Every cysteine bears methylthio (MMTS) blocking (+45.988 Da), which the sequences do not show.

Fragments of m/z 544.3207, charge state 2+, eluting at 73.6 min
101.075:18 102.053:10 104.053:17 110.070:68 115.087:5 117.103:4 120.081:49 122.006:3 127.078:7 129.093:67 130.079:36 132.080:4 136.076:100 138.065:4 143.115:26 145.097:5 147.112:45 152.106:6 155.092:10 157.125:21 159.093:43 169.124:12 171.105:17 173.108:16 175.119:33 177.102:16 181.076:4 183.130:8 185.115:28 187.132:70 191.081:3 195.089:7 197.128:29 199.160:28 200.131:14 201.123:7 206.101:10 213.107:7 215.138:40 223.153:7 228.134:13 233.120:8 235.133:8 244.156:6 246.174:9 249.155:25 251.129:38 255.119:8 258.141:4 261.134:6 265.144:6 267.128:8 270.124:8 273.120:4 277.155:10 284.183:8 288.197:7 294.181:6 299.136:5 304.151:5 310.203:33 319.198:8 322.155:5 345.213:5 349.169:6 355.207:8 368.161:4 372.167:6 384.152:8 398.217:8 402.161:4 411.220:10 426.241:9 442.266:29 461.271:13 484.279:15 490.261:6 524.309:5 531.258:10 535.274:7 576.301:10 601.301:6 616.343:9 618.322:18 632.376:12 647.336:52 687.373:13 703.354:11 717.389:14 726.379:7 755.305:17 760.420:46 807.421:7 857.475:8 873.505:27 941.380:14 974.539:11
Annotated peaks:
147.11 → y_1
461.27 → y_4
576.30 → y_5
647.34 → y_6
760.42 → y_7
873.51 → y_8
974.54 → y_9
215.14 → b_2
197.13 → b_2-H2O
Match: LTLLADNTVK
Certainty: 99%
Chemical formula: C48H86N12O16
Explained intensity: 17%
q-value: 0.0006
Order not shown by the fragments: N7-V9

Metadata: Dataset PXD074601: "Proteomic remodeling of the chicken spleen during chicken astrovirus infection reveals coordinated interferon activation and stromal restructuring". The analysed material came from Gallus gallus. Sample details: strain: specific-pathogen-free White Leghorn; material: spleen; time: 4 days post-infection. Digestion was done with trypsin. The mass spectrometer used for acquisition was Q Exactive.